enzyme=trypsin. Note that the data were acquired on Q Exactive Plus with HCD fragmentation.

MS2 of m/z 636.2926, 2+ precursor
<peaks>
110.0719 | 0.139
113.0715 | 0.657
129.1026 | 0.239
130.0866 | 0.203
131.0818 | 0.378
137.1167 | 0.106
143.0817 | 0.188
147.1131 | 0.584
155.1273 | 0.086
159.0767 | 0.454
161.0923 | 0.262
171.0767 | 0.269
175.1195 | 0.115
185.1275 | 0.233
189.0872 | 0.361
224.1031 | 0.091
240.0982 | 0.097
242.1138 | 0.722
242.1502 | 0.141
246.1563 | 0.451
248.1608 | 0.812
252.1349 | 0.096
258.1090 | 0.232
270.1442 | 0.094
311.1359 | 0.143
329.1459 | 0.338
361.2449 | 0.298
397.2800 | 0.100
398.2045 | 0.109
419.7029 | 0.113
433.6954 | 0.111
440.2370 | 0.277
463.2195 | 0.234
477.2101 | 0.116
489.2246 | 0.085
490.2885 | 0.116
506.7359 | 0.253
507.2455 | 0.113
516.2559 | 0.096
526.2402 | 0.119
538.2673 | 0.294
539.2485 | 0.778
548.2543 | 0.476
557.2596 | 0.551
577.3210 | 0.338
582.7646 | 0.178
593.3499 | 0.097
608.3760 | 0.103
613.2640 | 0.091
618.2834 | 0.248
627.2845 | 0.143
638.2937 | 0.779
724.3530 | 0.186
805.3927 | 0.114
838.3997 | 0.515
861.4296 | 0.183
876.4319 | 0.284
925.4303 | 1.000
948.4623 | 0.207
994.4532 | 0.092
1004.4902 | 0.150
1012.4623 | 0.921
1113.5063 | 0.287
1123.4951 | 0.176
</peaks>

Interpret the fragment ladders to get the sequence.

The precursor's neutral mass is 1270.571 Da, given m/z 636.2926 and charge 2+.

Take water plus a proton (19.018) as the start and read the y series from the C-terminus:
y1 147.1131: +128.0953 = K
y2 248.1608: +101.0477 = T
y3 361.2449: +113.0841 = L/I
y4 490.2885: +129.0436 = E
y5 577.3210: +87.0325 = S
y6 724.3530: +147.0320 = M(+15.99)
y7 838.3997: +114.0467 = N
y8 925.4303: +87.0306 = S
y9 1012.4623: +87.0320 = S
y10 1113.5063: +101.0440 = T
From the last y ion to the whole peptide (MH+): 158.07 = a gap that fits A + S, or G + T (order open)

So far the sequence reads {158.07}TSSNM(+15.99)SELTK, with masses in place of the unread parts. L is written for L/I.

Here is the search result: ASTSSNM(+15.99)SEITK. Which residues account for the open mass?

158.07: AS, 158.069 by calculation
Total: 1270.571 Da calculated, 1270.571 Da from the precursor.

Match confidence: confident
Matched peaks:
147.1131 y1
248.1608 y2
361.2449 y3
490.2885 y4
577.3210 y5
724.3530 y6
838.3997 y7
419.7029 y7 2+
925.4303 y8
463.2195 y8 2+
1012.4623 y9
506.7359 y9 2+
1113.5063 y10
557.2596 y10 2+
159.0767 b2
129.1026 y1-H2O
130.0866 y1-NH3
861.4296 y8-CH4SO
948.4623 y9-CH4SO
994.4532 y9-H2O
548.2543 y10-H2O 2+
242.1138 b3-H2O
329.1459 b4-H2O
131.0818 a2
627.2845 p-H2O 2+
161.0923 internal-ST-CO
171.0767 internal-ST-H2O
189.0872 internal-ST